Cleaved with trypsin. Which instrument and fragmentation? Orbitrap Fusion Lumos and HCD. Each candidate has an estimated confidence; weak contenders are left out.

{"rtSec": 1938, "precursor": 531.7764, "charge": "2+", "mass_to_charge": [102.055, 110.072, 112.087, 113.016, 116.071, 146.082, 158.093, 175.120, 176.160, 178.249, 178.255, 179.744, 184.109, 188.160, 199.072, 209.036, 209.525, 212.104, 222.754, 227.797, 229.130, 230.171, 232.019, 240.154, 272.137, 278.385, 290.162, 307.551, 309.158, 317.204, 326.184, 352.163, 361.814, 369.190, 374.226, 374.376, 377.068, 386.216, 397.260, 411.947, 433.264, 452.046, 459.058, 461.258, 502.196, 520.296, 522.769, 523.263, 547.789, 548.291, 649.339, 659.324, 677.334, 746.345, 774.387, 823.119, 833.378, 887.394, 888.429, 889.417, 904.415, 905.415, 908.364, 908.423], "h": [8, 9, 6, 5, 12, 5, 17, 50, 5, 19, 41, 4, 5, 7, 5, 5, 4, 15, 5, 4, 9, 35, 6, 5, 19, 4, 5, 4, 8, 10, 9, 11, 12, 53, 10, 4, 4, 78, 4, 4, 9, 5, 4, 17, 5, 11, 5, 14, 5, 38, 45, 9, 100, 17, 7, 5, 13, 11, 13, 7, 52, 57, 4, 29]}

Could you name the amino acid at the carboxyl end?
Arginine, i.e. R.

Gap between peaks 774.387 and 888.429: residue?
Measured gap 114.042 versus residue mass 114.043: a match to asparagine (N).

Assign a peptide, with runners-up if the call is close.
[+229.1629]-SGSSEPNR
Match probability: 99%

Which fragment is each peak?
175.120 y1, 386.216 y3, 746.345 y7, 317.204 b1, 374.226 b2, 461.258 b3, 548.291 b4, 677.334 b5, 774.387 b6, 888.429 b7, 158.093 y1-NH3, 272.137 y2-NH3, 369.190 y3-NH3, 659.324 b5-H2O, 433.264 a3, 520.296 a4, 649.339 a5, 522.769 precursor-H2O²⁺, 523.263 precursor-NH3²⁺, 184.109 int PN-CO, 212.104 int PN, 102.055 imm(E), 112.087 imm(R-NH3), 230.171 cleaved tag

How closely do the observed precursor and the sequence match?
Using the theoretical m/z of 531.7725, one obtains an error of +7.3 ppm.

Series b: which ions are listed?
b1, b2, b3, b4, b5, b6 and b7.